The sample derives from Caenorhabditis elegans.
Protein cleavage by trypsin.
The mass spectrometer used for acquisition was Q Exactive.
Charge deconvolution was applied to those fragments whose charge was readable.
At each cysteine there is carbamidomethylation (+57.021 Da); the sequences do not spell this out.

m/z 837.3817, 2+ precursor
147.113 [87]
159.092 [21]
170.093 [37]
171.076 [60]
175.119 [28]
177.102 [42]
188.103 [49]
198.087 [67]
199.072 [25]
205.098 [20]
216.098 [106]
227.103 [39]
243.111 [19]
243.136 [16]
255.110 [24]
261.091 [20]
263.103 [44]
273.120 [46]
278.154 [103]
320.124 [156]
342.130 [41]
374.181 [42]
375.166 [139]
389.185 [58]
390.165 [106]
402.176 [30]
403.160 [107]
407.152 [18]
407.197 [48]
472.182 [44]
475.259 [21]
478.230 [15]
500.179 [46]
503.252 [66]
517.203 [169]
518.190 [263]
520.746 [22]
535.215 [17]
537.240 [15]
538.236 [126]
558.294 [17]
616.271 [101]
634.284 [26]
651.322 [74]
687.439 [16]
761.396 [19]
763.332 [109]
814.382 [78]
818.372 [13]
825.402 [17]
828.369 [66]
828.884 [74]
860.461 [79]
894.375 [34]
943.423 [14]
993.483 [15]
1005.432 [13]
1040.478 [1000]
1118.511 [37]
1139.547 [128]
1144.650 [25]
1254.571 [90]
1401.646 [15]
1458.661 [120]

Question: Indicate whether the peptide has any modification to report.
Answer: No, none.

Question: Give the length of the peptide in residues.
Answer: It has 14 residues.

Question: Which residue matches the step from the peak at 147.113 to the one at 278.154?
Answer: Spacing 131.041 -> methionine (M), residue mass 131.040.

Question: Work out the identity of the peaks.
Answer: 147.113 = y_1+; 177.102 = GF-CO internal; 188.103 = a_2+; 198.087 = b_2-H2O+; 199.072 = b_2-NH3+; 205.098 = GF internal; 216.098 = b_2+; 227.103 = PE internal; 255.110 = b_3-H2O+; 261.091 = ME internal; 263.103 = FD internal; 273.120 = b_3+; 278.154 = y_2+; 320.124 = GFD internal; 389.185 = y_3-H2O+; 390.165 = y_3-NH3+; 402.176 = b_4-H2O+; 403.160 = b_4-NH3+; 407.197 = y_3+; 503.252 = PEYL internal; 517.203 = b_5-H2O+; 518.190 = b_5-NH3+; 520.746 = y_8++; 535.215 = b_5+; 537.240 = EYLM internal; 538.236 = y_4+; 616.271 = b_6-H2O+; 634.284 = b_6+; 651.322 = y_5+; 763.332 = PEYLME internal; 814.382 = y_6+; 828.369 = precursor-H2O++; 943.423 = y_7+; 1005.432 = b_9-H2O+; 1040.478 = y_8+; 1118.511 = b_10-H2O+; 1139.547 = y_9+; 1254.571 = y_10+; 1401.646 = y_11+; 1458.661 = y_12+

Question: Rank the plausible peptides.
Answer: QSGFDVPEYLMEMK (prob. 0.99)

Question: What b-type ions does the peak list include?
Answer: b2, b3, b5 and b6.